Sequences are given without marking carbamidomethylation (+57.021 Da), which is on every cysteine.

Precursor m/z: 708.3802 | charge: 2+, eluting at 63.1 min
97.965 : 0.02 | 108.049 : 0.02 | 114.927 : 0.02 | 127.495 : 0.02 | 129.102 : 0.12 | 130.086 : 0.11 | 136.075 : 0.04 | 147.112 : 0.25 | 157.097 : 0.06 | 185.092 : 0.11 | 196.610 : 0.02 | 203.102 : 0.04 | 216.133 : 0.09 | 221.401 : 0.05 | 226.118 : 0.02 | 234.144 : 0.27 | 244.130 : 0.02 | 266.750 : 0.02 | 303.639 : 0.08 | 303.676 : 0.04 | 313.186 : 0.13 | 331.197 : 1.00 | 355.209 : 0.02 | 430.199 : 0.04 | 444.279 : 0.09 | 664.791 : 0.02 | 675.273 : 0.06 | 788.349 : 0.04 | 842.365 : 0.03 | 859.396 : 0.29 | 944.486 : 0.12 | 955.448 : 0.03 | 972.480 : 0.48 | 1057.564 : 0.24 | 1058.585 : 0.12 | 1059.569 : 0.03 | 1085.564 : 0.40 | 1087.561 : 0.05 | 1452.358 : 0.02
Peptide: no peptide assigned
Neutral mass: 1414.746 Da

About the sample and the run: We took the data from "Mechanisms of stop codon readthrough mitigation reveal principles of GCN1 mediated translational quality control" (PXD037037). Species in the dataset: Caenorhabditis elegans and Homo sapiens. Digested with trypsin. Tandem mass spectra were obtained on Q Exactive HF by means of HCD fragmentation.